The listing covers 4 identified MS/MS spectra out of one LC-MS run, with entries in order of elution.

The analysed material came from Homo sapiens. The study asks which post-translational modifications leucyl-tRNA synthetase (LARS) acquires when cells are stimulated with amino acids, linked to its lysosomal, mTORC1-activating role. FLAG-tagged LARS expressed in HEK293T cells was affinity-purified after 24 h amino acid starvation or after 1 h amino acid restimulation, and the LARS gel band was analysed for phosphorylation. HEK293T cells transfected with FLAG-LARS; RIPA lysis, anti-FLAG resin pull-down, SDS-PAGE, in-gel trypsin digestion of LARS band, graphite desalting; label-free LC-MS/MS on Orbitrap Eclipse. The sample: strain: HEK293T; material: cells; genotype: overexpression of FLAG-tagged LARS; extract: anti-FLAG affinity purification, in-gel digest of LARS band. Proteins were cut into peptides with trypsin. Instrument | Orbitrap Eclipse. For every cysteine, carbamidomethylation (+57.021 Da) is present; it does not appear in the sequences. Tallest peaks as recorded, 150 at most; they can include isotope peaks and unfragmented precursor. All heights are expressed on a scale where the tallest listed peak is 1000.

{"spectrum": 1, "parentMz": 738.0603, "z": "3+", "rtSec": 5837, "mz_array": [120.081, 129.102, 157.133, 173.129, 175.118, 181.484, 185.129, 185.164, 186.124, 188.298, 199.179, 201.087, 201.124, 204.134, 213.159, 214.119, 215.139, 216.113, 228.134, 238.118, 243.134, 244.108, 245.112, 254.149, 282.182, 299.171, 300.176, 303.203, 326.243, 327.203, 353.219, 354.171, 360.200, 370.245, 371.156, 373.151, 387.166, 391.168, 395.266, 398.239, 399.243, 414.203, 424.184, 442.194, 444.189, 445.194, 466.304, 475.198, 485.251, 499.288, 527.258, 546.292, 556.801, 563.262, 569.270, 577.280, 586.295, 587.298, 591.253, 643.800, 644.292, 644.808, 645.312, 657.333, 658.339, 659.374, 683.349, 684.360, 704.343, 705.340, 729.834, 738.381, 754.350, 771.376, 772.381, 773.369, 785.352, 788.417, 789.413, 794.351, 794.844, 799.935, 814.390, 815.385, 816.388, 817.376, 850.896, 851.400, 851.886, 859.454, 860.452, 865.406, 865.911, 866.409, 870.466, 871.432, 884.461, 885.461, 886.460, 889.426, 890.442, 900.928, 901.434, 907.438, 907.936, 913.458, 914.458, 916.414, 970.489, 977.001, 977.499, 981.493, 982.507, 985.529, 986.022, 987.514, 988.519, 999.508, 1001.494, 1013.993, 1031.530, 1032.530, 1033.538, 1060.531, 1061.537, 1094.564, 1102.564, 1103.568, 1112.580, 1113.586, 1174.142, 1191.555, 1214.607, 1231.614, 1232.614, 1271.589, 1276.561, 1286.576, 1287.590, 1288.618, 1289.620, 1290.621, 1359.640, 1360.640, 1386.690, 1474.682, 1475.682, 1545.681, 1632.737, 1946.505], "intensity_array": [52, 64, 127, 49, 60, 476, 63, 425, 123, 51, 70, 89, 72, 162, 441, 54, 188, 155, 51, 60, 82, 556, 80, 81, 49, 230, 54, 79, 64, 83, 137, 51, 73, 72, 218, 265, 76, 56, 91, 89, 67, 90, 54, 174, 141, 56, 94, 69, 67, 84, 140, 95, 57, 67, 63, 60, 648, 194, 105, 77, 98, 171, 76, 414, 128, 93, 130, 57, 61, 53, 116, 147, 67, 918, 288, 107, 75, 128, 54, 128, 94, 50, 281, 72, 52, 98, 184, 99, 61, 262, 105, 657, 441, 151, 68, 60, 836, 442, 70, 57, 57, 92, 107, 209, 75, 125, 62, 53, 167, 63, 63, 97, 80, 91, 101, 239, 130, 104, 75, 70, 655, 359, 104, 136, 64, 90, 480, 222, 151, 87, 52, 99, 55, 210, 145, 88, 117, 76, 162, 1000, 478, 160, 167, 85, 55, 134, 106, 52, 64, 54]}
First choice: EIEELKQELIQAEIQN(deam)GVK, 95%
Error: -2.0 ppm
Precursor neutral mass: 2211.159 Da
Ion assignments: y1-H2O = 129.10; a2 = 215.14; b2 = 243.13; y3 = 303.20; b3-H2O = 354.17; y9-H2O++ = 485.25; y5 = 546.29; b9++ = 556.80; y6 = 659.37; y7-NH3 = 771.38; y7-NH3 13C = 772.38; y7 = 788.42; y14++ = 799.94; y8 = 859.45; y8 13C = 860.45; b7 = 870.47; y9-NH3 = 970.49; y17-NH3++ = 977.00; y17-NH3++ 13C = 977.50; b8-H2O = 981.49; y17++ = 985.53; y17++ 13C = 986.02; y9 = 987.51; y9 13C = 988.52; b8 = 999.51; b9-H2O = 1094.56; b9 = 1112.58; b9 13C = 1113.59

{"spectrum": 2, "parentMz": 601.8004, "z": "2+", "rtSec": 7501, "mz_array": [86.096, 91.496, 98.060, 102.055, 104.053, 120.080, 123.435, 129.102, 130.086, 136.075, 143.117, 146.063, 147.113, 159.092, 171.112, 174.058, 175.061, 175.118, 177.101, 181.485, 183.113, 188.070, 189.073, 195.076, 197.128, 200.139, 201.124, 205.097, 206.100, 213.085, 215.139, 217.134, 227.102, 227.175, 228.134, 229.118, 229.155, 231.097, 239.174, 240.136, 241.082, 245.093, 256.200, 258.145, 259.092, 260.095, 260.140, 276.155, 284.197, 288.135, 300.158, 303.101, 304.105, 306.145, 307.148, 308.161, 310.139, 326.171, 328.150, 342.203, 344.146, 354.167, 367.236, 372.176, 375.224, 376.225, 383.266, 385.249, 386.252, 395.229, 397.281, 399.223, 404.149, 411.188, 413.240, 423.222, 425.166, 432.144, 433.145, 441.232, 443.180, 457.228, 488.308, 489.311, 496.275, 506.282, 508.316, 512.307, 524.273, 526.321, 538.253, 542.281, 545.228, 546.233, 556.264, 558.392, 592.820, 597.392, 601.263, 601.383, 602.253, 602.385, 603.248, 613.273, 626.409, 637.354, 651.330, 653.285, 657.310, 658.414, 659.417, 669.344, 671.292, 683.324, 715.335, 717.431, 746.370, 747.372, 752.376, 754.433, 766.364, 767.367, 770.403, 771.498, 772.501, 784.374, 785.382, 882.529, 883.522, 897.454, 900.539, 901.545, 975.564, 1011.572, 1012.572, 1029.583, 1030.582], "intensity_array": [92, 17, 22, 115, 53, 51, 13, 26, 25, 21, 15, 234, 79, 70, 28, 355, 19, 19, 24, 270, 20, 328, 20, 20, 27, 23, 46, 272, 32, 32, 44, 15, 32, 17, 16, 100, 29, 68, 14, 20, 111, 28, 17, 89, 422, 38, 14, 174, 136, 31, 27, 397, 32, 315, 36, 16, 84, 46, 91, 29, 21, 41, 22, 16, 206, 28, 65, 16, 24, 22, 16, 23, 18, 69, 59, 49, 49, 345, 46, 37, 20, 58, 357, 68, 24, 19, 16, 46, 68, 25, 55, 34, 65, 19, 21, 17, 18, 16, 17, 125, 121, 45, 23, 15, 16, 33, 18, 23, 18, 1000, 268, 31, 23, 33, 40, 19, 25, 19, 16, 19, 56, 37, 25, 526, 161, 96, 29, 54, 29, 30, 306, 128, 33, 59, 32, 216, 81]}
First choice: LDIDPETITW, 90%
Error: -0.4 ppm
Precursor neutral mass: 1201.586 Da
Ion assignments: imm(L/I) = 86.10; imm(E) = 102.06; imm(W) = 159.09; a2 = 201.12; y1 = 205.10; y1 13C = 206.10; b2 = 229.12; y2-H2O = 288.14; y2 = 306.15; y2 13C = 307.15; b3 = 342.20; b4 = 457.23; b6 = 683.32; y6 = 746.37; y6 13C = 747.37; b7-H2O = 766.36; b7-H2O 13C = 767.37; b7 = 784.37; b7 13C = 785.38; b8 = 897.45

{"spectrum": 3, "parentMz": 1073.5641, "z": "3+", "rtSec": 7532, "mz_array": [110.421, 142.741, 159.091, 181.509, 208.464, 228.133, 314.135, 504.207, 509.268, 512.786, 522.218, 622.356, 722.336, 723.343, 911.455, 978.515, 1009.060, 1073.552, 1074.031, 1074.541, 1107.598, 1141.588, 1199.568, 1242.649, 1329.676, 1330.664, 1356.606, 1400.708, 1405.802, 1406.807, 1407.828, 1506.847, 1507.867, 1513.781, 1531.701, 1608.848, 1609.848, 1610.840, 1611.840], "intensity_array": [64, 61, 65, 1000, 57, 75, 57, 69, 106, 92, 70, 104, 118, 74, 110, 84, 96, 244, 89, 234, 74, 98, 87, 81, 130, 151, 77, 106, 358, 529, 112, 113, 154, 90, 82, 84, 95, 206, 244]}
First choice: AALKNPNAMLVNLEEPLASTYQDILYQAK, 90%
Error: +0.4 ppm
Precursor neutral mass: 3217.670 Da
Ion assignments: y4 = 509.27; b10++ = 512.79; y5 = 622.36; y8 = 978.52; y9 = 1141.59; y10 = 1242.65; y11 = 1329.68; y12 = 1400.71; y13 = 1513.78; b15 = 1608.85; precursor++ = 1609.85; y14 = 1610.84; y14 13C = 1611.84

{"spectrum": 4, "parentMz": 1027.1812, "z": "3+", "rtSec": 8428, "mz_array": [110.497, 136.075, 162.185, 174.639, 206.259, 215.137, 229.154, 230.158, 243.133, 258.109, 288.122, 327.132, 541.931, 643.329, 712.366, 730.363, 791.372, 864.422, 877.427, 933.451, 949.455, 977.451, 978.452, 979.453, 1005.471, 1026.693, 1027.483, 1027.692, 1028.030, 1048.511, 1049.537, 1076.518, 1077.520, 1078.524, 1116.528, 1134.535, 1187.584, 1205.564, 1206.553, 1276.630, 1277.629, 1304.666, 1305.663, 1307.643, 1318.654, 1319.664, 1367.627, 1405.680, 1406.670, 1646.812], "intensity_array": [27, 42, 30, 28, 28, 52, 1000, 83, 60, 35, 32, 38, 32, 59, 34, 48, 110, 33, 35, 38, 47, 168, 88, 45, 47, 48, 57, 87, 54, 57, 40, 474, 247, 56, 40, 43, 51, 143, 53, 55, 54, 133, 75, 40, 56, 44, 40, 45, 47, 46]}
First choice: ELLSEASFQEALQESIPDIQAHEWVPL, 90%
Error: +1.0 ppm
Precursor neutral mass: 3078.522 Da
Ion assignments: a2 = 215.14; y2 = 229.15; y2 13C = 230.16; b2 = 243.13; internal QE = 258.11; b6 = 643.33; b7 = 730.36; b8 = 877.43; b9 = 1005.47; b10-H2O = 1116.53; b10 = 1134.54; b11 = 1205.56; y11 = 1304.67; y11 13C = 1305.66; b12 = 1318.65; b12 13C = 1319.66; b24-H2O++ = 1367.63